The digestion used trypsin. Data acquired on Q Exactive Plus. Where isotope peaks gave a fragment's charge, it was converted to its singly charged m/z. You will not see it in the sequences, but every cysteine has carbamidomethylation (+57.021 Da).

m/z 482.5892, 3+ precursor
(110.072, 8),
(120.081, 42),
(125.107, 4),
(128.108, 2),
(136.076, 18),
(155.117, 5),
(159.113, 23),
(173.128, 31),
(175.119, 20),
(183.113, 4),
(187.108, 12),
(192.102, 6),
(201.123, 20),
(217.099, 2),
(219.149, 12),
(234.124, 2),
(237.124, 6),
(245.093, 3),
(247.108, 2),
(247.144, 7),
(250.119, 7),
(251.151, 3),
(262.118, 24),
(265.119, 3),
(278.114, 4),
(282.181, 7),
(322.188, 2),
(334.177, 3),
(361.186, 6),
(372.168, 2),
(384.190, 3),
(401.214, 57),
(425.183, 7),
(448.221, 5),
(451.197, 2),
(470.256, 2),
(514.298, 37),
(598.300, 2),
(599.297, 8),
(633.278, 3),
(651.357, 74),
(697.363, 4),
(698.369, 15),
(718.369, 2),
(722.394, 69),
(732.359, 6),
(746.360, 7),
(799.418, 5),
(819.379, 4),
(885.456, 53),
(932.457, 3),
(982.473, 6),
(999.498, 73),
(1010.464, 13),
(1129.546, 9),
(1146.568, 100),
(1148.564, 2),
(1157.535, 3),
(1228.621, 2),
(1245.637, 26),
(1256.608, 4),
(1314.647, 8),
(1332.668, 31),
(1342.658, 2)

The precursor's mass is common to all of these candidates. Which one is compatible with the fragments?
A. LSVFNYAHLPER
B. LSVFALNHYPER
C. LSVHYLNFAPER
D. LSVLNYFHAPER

The answer is A, LSVFNYAHLPER.

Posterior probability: 99%
Peaks accounted for: 110.072 [H immonium], 120.081 [F immonium], 136.076 [Y immonium], 159.113 [int SV-CO], 173.128 [a2], 175.119 [y1], 183.113 [b2-H2O], 187.108 [int SV], 201.123 [b2], 219.149 [int VF-CO], 234.124 [int FN-CO], 247.144 [int VF], 250.119 [int NY-CO], 251.151 [int HL], 262.118 [int FN], 278.114 [int NY], 282.181 [b3-H2O], 322.188 [int AHL], 334.177 [int SVF], 361.186 [int VFN], 372.168 [int YAH], 384.190 [y3-NH3], 401.214 [y3], 425.183 [int FNY], 448.221 [int SVFN], 514.298 [y4], 651.357 [y5], 722.394 [y6], 885.456 [y7], 932.457 [b8], 982.473 [y8-NH3], 999.498 [y8], 1129.546 [y9-NH3], 1146.568 [y9], 1228.621 [y10-NH3], 1245.637 [y10], 1314.647 [y11-H2O], 1332.668 [y11]